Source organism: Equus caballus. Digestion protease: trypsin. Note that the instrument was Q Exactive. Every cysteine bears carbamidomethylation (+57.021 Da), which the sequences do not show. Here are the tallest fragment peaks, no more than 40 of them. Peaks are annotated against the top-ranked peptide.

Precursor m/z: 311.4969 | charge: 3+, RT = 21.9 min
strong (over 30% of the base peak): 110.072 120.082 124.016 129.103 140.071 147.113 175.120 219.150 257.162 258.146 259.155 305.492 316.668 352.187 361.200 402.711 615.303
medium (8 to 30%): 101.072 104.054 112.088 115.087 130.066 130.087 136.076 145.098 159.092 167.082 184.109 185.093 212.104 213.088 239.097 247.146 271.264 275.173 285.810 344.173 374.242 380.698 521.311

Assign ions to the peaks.
175.120 -> y1 +R, 361.200 -> y2 +W, 259.155 -> y3++ +R, 316.668 -> y4++ +D, 352.187 -> y5++ +A, 402.711 -> y6++ +T, 344.173 -> y2-NH3, 615.303 -> y4-NH3, 212.104 -> b2-H2O, 213.088 -> b2-NH3, 101.072 -> a1, 305.492 -> precursor-H2O+++, 112.088 -> immonium R-NH3, 159.092 -> immonium W

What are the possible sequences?
QTADRWR
Confidence in the match: 0.99
Alternatives: nothing close

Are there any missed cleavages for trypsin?
Count: 1. Location: after R5.

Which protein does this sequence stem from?
Heat shock protein beta-1 (HSPB1, A0A3Q2GTN6), residues 94 to 100.